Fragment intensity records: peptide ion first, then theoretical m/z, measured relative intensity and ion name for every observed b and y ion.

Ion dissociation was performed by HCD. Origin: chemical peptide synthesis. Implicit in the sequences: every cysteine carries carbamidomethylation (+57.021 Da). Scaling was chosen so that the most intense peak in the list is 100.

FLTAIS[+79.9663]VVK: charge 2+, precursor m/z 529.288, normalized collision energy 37
[147.113,63] [y1]
[246.181,45] [y2]
[261.160,100] [b2]
[345.250,23] [y3]
[362.207,16] [b3]
[512.248,19] [y4]
[625.332,3] [y5]
[696.369,24] [y6]
[797.417,60] [y7]
[910.501,6] [y8]

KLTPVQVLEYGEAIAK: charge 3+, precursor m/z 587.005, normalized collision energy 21
[147.113,6] [y1]
[218.150,15] [y2]
[242.186,3] [b2]
[270.181,3] [b5(2+)]
[331.234,5] [y3]
[334.211,42] [b6(2+)]
[343.234,21] [b3]
[376.203,25] [y7(2+)]
[383.745,68] [b7(2+)]
[402.271,8] [y4]
[440.287,41] [b4]
[440.724,5] [y8(2+)]
[497.266,24] [y9(2+)]
[504.808,37] [b9(2+)]
[531.314,10] [y5]
[539.355,17] [b5]
[546.800,6] [y10(2+)]
[586.340,100] [b10(2+)]
[588.335,78] [y6]
[610.830,5] [y11(2+)]
[614.850,3] [b11(2+)]
[667.414,55] [b6]
[679.372,4] [b12(2+)]
[708.890,11] [y13(2+)]
[714.890,9] [b13(2+)]
[751.398,88] [y7]
[759.414,2] [y14(2+)]
[766.482,82] [b7]
[771.432,4] [b14(2+)]
[806.951,1] [b15(2+)]
[879.566,18] [b8]
[880.441,87] [y8]
[993.525,28] [y9]
[1008.609,24] [b9]
[1092.594,11] [y10]

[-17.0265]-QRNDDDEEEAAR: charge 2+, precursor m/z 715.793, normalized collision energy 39
[175.119,100] [y1]
[246.156,20] [y2]
[268.140,44] [b2]
[317.193,61] [y3]
[364.136,1] [b6(2+)]
[382.183,12] [b3]
[428.657,3] [b7(2+)]
[446.236,43] [y4]
[497.210,56] [b4]
[575.278,38] [y5]
[612.237,64] [b5]
[660.277,1] [y11(2+)]
[704.321,68] [y6]
[727.264,83] [b6]
[819.348,53] [y7]
[856.307,35] [b7]
[934.375,40] [y8]
[985.349,41] [b8]
[1049.402,19] [y9]
[1114.392,37] [b9]
[1163.445,17] [y10]
[1185.429,16] [b10]
[1256.466,8] [b11]

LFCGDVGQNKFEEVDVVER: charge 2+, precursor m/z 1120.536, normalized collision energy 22
[175.119,19] [y1]
[304.162,14] [y2]
[403.230,25] [y3]
[421.190,12] [b3]
[502.298,67] [y4]
[593.239,38] [b5]
[617.325,34] [y5]
[692.307,21] [b6]
[716.394,28] [y6]
[746.376,11] [y12(2+)]
[749.329,11] [b7]
[824.420,99] [y14(2+)]
[845.436,18] [y7]
[910.445,25] [y16(2+)]
[974.479,16] [y8]
[990.460,100] [y17(2+)]
[1063.994,15] [y18(2+)]
[1249.642,21] [y10]
[1266.594,10] [b11]
[1363.685,23] [y11]
[1395.636,18] [b12]
[1548.765,43] [y13]
[1647.834,33] [y14]
[1738.774,41] [b15]

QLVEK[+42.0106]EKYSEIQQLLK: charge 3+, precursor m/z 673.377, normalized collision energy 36
[147.113,100] [y1]
[242.150,76] [b2]
[260.197,69] [y2]
[341.218,14] [b3]
[373.281,36] [y3]
[501.340,45] [y4]
[629.398,53] [y5]
[742.482,66] [y6]
[774.935,38] [y12(2+)]
[839.457,14] [y13(2+)]
[871.525,34] [y7]
[888.991,17] [y14(2+)]
[958.557,92] [y8]
[1121.620,80] [y9]
[1249.715,30] [y10]

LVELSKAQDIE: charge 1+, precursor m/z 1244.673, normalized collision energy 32
[213.160,31] [b2]
[342.202,100] [b3]
[455.286,33] [b4]
[542.318,30] [b5]
[670.413,19] [b6]
[703.362,36] [y6]
[741.451,100] [b7]
[790.394,28] [y7]
[869.509,27] [b8]
[984.536,57] [b9]
[1097.620,21] [b10]

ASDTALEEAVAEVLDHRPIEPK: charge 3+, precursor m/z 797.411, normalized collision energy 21
[159.076,15] [b2]
[244.166,10] [y2]
[274.103,10] [b3]
[375.151,25] [b4]
[438.756,6] [y7(2+)]
[446.188,35] [b5]
[496.270,2] [y8(2+)]
[552.812,1] [y9(2+)]
[559.272,21] [b6]
[583.345,1] [y5]
[602.346,3] [y10(2+)]
[666.867,5] [y11(2+)]
[688.315,9] [b7]
[702.386,12] [y12(2+)]
[751.920,15] [y13(2+)]
[787.438,23] [y14(2+)]
[817.357,5] [b8]
[851.960,37] [y15(2+)]
[876.505,5] [y7]
[888.395,3] [b9]
[916.481,79] [y16(2+)]
[973.023,100] [y17(2+)]
[987.463,2] [b10]
[1008.542,45] [y18(2+)]
[1059.066,19] [y19(2+)]
[1074.034,9] [b20(2+)]
[1116.579,27] [y20(2+)]
[1160.095,4] [y21(2+)]

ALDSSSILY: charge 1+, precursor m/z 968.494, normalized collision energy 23
[295.165,5] [y2]
[300.155,4] [b3]
[387.187,8] [b4]
[408.249,1] [y3]
[474.219,10] [b5]
[495.281,4] [y4]
[561.251,42] [b6]
[582.313,3] [y5]
[669.345,3] [y6]
[674.336,100] [b7]
[784.372,1] [y7]
[787.420,80] [b8]